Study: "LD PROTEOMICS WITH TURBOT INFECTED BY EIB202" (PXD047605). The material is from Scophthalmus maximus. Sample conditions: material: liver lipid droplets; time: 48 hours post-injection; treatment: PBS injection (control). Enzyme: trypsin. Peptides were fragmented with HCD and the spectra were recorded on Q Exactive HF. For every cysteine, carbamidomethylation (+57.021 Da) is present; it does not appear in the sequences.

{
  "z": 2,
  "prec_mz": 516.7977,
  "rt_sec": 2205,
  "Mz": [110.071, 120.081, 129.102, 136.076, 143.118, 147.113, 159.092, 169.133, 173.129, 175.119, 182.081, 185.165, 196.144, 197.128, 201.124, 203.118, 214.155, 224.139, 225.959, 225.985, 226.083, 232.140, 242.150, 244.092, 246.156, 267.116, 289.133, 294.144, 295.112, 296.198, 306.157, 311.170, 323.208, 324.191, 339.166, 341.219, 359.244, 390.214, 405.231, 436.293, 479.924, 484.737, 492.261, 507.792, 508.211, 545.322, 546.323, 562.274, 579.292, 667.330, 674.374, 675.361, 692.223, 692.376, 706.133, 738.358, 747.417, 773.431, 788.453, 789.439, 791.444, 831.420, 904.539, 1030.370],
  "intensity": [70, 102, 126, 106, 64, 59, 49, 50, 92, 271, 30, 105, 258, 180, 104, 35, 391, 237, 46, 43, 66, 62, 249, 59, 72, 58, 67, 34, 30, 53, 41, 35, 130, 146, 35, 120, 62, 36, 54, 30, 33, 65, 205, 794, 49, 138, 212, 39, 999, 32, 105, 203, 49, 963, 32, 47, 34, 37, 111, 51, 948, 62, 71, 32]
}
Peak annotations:
ion	m/z
internal IS-CO	173.129
y1	175.119
internal IS	201.124
a2	214.155
b2-H2O	224.139
b2	242.150
y2-NH3	289.133
y2	306.157
b3-H2O	323.208
b3-NH3	324.191
b3	341.219
y3	405.231
b4-H2O	436.293
y4	492.261
precursor-H2O^2	507.792
y5	579.292
y6	692.376
y7-H2O	773.431
y7	791.444
Peptide candidates:
1) QLVISSVMR: 0.99
Mods: none
Calculated mass: 1031.5798 Da
Precursor mass error: +1.1 ppm
Explained intensity: 64%
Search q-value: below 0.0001
Observed mass: 1031.581 Da
Order taken from the database: Q1-L2